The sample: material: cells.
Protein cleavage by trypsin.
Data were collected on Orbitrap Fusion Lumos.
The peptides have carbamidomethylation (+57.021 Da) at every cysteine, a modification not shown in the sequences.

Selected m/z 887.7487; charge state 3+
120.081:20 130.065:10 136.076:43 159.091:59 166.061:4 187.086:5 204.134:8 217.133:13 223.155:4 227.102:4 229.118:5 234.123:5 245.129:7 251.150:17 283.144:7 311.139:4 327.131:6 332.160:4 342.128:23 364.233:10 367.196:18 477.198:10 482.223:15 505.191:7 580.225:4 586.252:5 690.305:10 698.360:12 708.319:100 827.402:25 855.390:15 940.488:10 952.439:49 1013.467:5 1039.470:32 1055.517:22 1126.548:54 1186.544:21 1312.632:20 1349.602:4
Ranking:
#1 IHIGNYEIDAWYFSPFPEDYGK, 99%
Modifications: none
Mass error: +0.7 ppm
Matched intensity: 93%
Bonds covered: 16 of 21
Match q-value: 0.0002
Measured neutral mass: 2660.224 Da
Peak assignments: 120.08 [imm F], 136.08 [imm Y], 159.09 [imm W], 204.13 [y2], 217.13 [internal PF-CO], 223.16 [a2], 227.10 [internal PE], 229.12 [internal ID], 245.13 [internal PF], 251.15 [b2], 283.14 [internal YF-CO], 311.14 [internal YF], 332.16 [internal FSP], 342.13 [internal PED], 364.23 [b3], 367.20 [y3], 482.22 [y4], 505.19 [internal PEDY], 586.25 [internal PFPED], 690.31 [y6-H2O], 698.36 [b6], 708.32 [y6], 827.40 [b7], 855.39 [y7], 940.49 [b8], 952.44 [y8], 1039.47 [y9], 1055.52 [b9], 1126.55 [b10], 1186.54 [y10], 1312.63 [b11], 1349.60 [y11]